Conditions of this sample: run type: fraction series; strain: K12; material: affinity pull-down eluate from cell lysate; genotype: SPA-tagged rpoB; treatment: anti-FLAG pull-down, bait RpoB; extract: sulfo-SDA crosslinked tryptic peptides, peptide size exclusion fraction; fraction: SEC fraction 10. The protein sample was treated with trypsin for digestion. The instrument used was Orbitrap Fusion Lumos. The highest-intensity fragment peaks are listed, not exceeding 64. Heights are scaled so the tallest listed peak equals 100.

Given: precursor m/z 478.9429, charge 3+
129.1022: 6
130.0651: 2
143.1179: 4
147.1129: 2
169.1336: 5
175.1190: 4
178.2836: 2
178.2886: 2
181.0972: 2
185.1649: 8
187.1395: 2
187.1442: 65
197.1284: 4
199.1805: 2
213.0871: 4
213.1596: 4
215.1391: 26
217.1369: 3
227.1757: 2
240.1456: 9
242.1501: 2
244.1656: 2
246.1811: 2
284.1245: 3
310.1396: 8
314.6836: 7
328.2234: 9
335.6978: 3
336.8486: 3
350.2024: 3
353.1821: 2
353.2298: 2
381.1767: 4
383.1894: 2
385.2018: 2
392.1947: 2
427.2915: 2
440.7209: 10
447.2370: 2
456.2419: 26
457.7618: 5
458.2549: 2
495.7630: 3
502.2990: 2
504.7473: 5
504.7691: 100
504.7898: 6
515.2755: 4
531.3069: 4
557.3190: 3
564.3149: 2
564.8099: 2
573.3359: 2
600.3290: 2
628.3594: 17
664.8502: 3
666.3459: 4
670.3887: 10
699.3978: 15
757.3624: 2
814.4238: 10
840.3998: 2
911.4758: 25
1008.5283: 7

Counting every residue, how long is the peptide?
Residue count: 13.

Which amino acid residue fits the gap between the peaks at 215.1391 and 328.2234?
The spacing comes out at 113.0843. That corresponds to leucine or isoleucine (L/I), residue mass 113.0841.

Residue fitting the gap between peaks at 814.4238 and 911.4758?
A gap of 97.0520 fits proline (P), residue mass 97.0528.

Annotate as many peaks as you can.
y1 +K = 147.1129; y2 +P = 244.1656; y4 +MR = 531.3069; y5 +P = 628.3594; y5²⁺ = 314.6836; y6 +A = 699.3978; y6²⁺ = 350.2024; y7 +D = 814.4238; y8 +P = 911.4758; y8²⁺ = 456.2419; y9 +P = 1008.5283; y9²⁺ = 504.7691; b2 +TL = 215.1391; b3 +I = 328.2234; b4 +V = 427.2915; y1-H2O = 129.1022; y8-H2O²⁺ = 447.2370; y9-H2O²⁺ = 495.7630; b2-H2O = 197.1284; a2 = 187.1442; internal IV-CO = 185.1649; internal LI-CO = 199.1805; internal PD = 213.0871; internal IV = 213.1596; internal LI = 227.1757; internal PDA = 284.1245; internal PPD = 310.1396; internal PPDA = 381.1767; internal PMR = 385.2018

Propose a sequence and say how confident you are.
{"TLIVPPDAPMRPK": 0.99}